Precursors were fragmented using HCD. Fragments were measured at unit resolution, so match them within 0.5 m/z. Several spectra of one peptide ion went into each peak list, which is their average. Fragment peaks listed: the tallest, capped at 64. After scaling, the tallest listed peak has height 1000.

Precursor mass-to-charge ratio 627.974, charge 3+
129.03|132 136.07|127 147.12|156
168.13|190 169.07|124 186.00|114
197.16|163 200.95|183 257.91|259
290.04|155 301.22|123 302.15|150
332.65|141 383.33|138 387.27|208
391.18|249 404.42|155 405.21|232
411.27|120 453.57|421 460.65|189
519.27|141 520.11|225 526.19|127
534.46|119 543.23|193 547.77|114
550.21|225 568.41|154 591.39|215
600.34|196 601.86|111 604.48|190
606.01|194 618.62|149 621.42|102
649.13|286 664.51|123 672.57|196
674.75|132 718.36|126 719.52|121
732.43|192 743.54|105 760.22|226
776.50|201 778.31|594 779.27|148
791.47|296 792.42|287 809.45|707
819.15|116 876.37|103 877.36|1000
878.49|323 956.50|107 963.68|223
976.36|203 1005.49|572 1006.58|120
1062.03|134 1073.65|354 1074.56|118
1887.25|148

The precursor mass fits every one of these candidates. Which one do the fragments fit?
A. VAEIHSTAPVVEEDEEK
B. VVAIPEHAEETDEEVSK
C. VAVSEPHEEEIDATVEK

A. In terms of matched b and y ions, the counts are 13 for A, 5 for B and 2 for C.

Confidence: 99%
Annotated peaks: 147.12 (y1), 405.21 (y3), 520.11 (y4), 649.13 (y5), 778.31 (y6), 877.36 (y7), 976.36 (y8), 1073.65 (y9), 550.21 (b5), 809.45 (b8), 453.57 (b9 2+), 1005.49 (b10), 129.03 (y1-H2O), 760.22 (y6-H2O), 779.27 (y6 iso1), 878.49 (y7 iso1), 1006.58 (b10 iso1), 1074.56 (y9 iso1)